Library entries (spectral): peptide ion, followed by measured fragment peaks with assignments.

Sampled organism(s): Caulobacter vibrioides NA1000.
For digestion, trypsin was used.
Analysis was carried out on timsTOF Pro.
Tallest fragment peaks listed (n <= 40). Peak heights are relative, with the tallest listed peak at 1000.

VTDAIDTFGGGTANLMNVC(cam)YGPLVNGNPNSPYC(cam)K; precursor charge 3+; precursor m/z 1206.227
```text
381.122: 74 int(C(cam)YG)
385.177: 97
500.269: 136 b5
567.260: 497 y4
615.306: 87 b6
716.344: 96 b7
731.355: 153
863.399: 112 b8
865.391: 489 y7
920.418: 152 y16²⁺
979.436: 82 y8
1026.960: 129 y18²⁺
1036.454: 176 y9
1136.521: 138
1150.498: 330 y10
1189.565: 71
1234.572: 125
1241.564: 72 y22²⁺
1250.568: 81
1319.614: 117
1377.640: 100 y26²⁺
1379.137: 113
1459.703: 391 y13
1516.708: 100
1516.734: 329 y14
1678.776: 166 b17
1777.851: 354 b18
1937.873: 190 b19
2052.945: 301 y18
2072.942: 99
2157.969: 142 b21
2369.099: 112
2450.198: 76
2467.157: 291 b24
2467.178: 264
2581.211: 82 b25
2640.239: 99 y24
3584.615: 143
3598.627: 1000
3616.660: 777 precursor
```
Match confidence: 99%

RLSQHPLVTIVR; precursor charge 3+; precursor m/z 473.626
```text
223.155: 123
258.145: 77
289.166: 372
296.200: 146
311.674: 87 b5²⁺
315.204: 110
374.257: 152
387.271: 143 y3
394.734: 83
396.990: 116
399.262: 66 y7²⁺
400.770: 141
402.747: 78
425.190: 95
438.249: 87
440.255: 126
456.208: 80
457.281: 113
457.759: 90 b8-NH3²⁺
468.252: 187 b4-NH3
477.154: 81
485.284: 706 b4
488.316: 140 y4
488.329: 175
507.798: 102 b9-H2O²⁺
544.365: 94
570.385: 81
574.311: 260
575.844: 99
577.322: 81
587.387: 681 y5
594.349: 639 a5
605.316: 290 b5-NH3
606.260: 134
622.339: 726 b5
627.363: 77
700.472: 1000 y6
719.336: 71
781.722: 76
797.528: 566 y7
```
Match confidence: 99%

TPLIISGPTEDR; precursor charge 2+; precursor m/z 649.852
```text
211.143: 26 int(PL)
290.146: 49 y2
294.181: 61 b3-H2O
296.234: 16
312.191: 449 b3
324.228: 144 int(PLI)
353.254: 19
381.248: 19
397.281: 213 a4
407.266: 69 b4-H2O
409.316: 20
425.276: 440 b4
437.313: 65 int(PLII)
437.718: 20 y8²⁺
438.238: 19
494.336: 18
510.362: 38 a5
520.348: 43 b5-H2O
524.346: 24 int(PLIIS)
538.360: 188 b5
589.371: 22
607.382: 51 b6-H2O
617.289: 195 y5
625.393: 98 b6
656.297: 16 y6-H2O
664.402: 24 b7-H2O
674.311: 530 y6
682.413: 18 b7
743.334: 31 y7-H2O
744.325: 36
761.343: 1000 y7
856.409: 38 y8-H2O
874.379: 16
874.426: 942 y8
987.510: 375 y9
1018.768: 18
1100.599: 154 y10
1197.650: 224 y11
1280.688: 123
1298.697: 761 precursor
```
Match confidence: 99%

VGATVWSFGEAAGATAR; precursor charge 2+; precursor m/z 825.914
```text
282.180: 29
301.187: 37 a4
311.170: 175 b4-H2O
329.181: 166 b4
339.203: 26
347.204: 54 y3
382.243: 48
383.226: 40
400.257: 65 a5
410.239: 276 b5-H2O
428.252: 143 b5
475.262: 171 y5
497.251: 47
515.259: 59
525.277: 35
546.299: 103 y6
586.333: 122 a6
596.316: 128 b6-H2O
614.331: 165 b6
617.342: 146 y7
626.329: 69
644.345: 25
657.338: 24
683.352: 91 b7-H2O
701.359: 60 b7
712.349: 50 y14²⁺
746.384: 82 y8
803.402: 296 y9
816.917: 86 precursor-H2O²⁺
830.427: 26 b8-H2O
848.429: 53 b8
887.428: 29
950.470: 244 y10
1037.502: 414 y11
1223.583: 238 y12
1493.742: 57
1633.824: 113
1650.828: 1000 precursor
1653.724: 100
1653.835: 116
```
Match confidence: 99%